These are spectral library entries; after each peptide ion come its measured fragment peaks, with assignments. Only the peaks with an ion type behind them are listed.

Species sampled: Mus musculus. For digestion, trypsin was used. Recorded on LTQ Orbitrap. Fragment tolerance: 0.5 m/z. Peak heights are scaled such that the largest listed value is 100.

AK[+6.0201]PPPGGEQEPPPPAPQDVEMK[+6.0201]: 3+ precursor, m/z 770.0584
• 284.2:3 y2
• 548.0:4 b11²⁺
• 559.4:17 y10²⁺
• 596.4:4 b12²⁺
• 608.0:24 y11²⁺
• 644.8:4 b13²⁺
• 656.6:100 y12²⁺
• 728.8:3 b15²⁺
• 852.5:5 y7
• 853.6:2 y7 M+1
• 899.2:4 b18²⁺
• 980.5:3 b10-NH3
• 981.6:1 b10-NH3 M+1
• 997.4:47 b10
• 998.5:14 b10 M+1
• 1012.9:3 b20²⁺
• 1020.5:14 y9
• 1021.6:5 y9 M+1
• 1052.0:30 y20²⁺
• 1094.5:8 b11
• 1095.5:3 b11 M+1
• 1117.5:17 y10
• 1118.6:5 y10 M+1
• 1191.7:2 b12
• 1214.6:5 y11
• 1215.7:2 y11 M+1
• 1311.7:3 y12
• 1312.7:1 y12 M+1
Probability: 99%

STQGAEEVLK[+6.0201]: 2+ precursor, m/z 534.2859
• 189.2:3 b2
• 266.3:3 y2
• 299.2:3 b3-H2O
• 374.3:3 b4
• 428.3:3 b5-NH3
• 431.3:27 y8-H2O²⁺
• 440.3:72 y8²⁺
• 445.2:4 b5
• 494.3:7 y4
• 525.3:100 precursor-H2O²⁺
• 623.5:11 y5
• 694.4:6 y6
• 751.5:51 y7
• 802.4:5 b8
• 862.6:7 y8-NH3
• 879.5:20 y8
• 880.6:1 y8 M+1
• 897.5:4 b9-H2O
• 915.5:6 b9
Probability: 99%

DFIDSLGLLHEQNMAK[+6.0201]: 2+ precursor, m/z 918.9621
• 469.4:7 y4
• 578.5:6 b5
• 579.5:7 y5-H2O
• 597.4:13 y5
• 665.0:9 y12-H2O²⁺
• 673.8:71 y12²⁺
• 691.2:7 b6
• 726.5:28 y6
• 730.2:7 b7-H2O
• 731.5:35 y13²⁺
• 748.5:15 b7
• 749.4:7 b7 M+1
• 843.4:9 b8-H2O
• 852.6:7 y15-H2O²⁺
• 861.4:59 b8
• 862.3:26 b8 M+1
• 863.5:87 y7
• 864.5:15 y7 M+1
• 909.7:19 precursor-H2O²⁺
• 956.5:7 b9-H2O
• 974.4:9 b9
• 976.5:55 y8
• 977.6:8 y8 M+1
• 1089.7:14 y9
• 1111.7:20 b10
• 1112.6:7 b10 M+1
• 1146.6:100 y10
• 1147.7:12 y10 M+1
• 1259.7:11 y11
• 1260.7:8 y11 M+1
• 1461.8:13 y13
• 1482.6:10 b13
• 1613.6:10 b14
• 1684.7:21 b15
• 1685.8:7 b15 M+1
Probability: 99%

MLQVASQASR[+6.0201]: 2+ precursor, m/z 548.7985
• 268.3:21 y2
• 339.2:6 y3
• 373.2:17 b3
• 374.1:6 b3 M+1
• 426.9:18 y8²⁺
• 467.2:19 y4
• 472.2:10 b4
• 540.0:100 precursor-H2O²⁺
• 625.1:43 y6
• 626.3:10 y6 M+1
• 724.4:55 y7
• 725.3:9 y7 M+1
• 829.3:23 b8
• 852.4:13 y8
• 916.4:9 b9
Probability: 99%